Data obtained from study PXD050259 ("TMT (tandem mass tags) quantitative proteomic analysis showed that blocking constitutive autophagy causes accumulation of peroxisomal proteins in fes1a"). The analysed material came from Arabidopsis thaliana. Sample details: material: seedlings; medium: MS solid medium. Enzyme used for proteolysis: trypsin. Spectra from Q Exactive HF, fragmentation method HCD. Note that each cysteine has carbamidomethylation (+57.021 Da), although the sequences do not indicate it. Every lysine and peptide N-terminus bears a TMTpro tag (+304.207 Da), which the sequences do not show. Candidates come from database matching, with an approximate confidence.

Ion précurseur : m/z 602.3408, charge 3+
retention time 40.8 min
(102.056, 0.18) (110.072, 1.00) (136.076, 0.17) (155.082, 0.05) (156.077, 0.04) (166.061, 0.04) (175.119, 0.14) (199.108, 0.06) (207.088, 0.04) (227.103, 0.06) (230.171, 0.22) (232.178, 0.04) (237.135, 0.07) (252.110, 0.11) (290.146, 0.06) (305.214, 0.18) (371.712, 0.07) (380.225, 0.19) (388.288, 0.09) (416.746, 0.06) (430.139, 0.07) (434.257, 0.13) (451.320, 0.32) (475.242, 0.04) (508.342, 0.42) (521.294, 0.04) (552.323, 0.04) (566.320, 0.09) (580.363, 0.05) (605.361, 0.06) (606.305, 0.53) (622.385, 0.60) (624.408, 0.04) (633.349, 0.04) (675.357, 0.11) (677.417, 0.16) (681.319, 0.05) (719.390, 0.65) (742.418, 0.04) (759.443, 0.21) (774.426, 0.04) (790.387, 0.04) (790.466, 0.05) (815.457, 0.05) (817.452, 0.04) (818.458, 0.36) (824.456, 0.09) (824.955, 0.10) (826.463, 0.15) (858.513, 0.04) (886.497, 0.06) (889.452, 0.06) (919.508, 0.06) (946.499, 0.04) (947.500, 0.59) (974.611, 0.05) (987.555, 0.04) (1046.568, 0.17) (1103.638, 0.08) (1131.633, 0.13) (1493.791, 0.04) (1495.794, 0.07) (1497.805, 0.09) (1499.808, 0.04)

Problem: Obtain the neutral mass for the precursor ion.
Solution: Taking the proton mass 1.00728 off the m/z and then multiplying by 3 gives 1804.001 Da.

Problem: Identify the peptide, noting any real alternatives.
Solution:
* EGDLVEVHNGK: very high

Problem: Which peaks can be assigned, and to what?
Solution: 102.06 (immonium E), 110.07 (immonium H), 237.14 (int(VH)), 252.11 (int(HN)), 305.21 (intact tag), 371.71 (y4-NH3++), 380.23 (y4++), 434.26 (b1), 451.32 (y1), 508.34 (y2), 605.36 (y3-NH3), 606.31 (b3), 622.39 (y3), 719.39 (b4), 742.42 (y4-NH3), 759.44 (y4), 790.47 (a5), 818.46 (b5), 858.51 (y5), 919.51 (a6), 947.50 (b6), 987.56 (y6), 1046.57 (b7)

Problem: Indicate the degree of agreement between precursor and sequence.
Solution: The m/z calculates to 602.3398, so the error is +1.6 ppm.

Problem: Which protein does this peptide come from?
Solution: Chloroplast processing peptidase (PLSP1, Q8H0W1), residues 198 to 208 (shared; other genes: 4).

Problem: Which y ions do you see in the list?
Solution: y1, y2, y3, y4, y5 and y6.

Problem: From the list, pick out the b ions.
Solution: b1, b3, b4, b5, b6 and b7.